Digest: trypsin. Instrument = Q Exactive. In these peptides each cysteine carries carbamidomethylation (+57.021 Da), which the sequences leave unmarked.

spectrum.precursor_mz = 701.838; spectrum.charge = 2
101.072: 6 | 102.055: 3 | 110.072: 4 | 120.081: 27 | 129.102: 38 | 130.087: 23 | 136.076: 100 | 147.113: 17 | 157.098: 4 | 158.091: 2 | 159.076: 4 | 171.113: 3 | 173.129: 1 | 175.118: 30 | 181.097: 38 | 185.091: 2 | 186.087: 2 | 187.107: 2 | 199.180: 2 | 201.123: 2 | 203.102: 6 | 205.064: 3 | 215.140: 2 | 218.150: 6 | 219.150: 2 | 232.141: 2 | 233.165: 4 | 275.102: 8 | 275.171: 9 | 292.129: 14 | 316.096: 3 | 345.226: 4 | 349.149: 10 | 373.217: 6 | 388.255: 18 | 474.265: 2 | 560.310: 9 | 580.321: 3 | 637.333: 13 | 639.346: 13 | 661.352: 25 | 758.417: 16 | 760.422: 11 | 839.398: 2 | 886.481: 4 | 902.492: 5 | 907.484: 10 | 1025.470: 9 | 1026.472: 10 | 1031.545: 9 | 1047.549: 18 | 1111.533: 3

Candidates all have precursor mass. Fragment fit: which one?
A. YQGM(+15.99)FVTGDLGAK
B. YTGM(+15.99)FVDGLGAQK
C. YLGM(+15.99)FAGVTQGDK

Candidate A: YQGM(+15.99)FVTGDLGAK.

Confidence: confident
Annotated peaks: 101.072 -> imm Q, 120.081 -> imm F, 129.102 -> y1-H2O, 130.087 -> y1-NH3, 136.076 -> imm Y, 147.113 -> y1, 158.091 -> int. QG-CO, 159.076 -> int. TG, 171.113 -> int. LG, 186.087 -> int. QG, 201.123 -> y2-NH3, 205.064 -> int. GM(+15.99), 218.150 -> y2, 275.102 -> b2-NH3, 275.171 -> y3, 292.129 -> b2, 349.149 -> b3, 388.255 -> y4, 560.310 -> y6, 661.352 -> y7, 760.422 -> y8, 907.484 -> y9, 1047.549 -> y11-CH4SO, 1111.533 -> y11